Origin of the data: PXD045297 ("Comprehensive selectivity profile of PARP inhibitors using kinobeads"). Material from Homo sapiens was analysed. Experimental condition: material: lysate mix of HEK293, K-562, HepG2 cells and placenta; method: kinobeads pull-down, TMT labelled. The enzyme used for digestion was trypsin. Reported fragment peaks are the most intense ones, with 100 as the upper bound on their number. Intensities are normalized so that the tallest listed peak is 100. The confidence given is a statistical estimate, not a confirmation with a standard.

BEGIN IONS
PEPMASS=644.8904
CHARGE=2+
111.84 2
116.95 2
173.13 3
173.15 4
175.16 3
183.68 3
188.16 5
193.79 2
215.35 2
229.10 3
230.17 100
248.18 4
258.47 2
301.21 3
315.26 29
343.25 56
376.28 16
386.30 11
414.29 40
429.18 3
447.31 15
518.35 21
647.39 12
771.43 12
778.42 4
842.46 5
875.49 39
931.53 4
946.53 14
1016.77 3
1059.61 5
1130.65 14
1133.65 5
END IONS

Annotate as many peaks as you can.
376.28	y1
447.31	y2
518.35	y3
647.39	y4
875.49	y6
946.53	y7
343.25	b1
414.29	b2
771.43	b5
842.46	b6
315.26	a1
386.30	a2
229.10	internal-PM
429.18	internal-APME
230.17	cleaved tag

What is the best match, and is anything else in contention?
- [TMT6plex]-LAPMEAAK[TMT6plex] (99%)

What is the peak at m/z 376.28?
m/z 376.28: y1, the last residue (K), charge 1+.

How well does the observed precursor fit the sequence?
The expected m/z is 644.8886, making the error +2.8 ppm.

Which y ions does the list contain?
y1, y2, y3, y4, y6 and y7.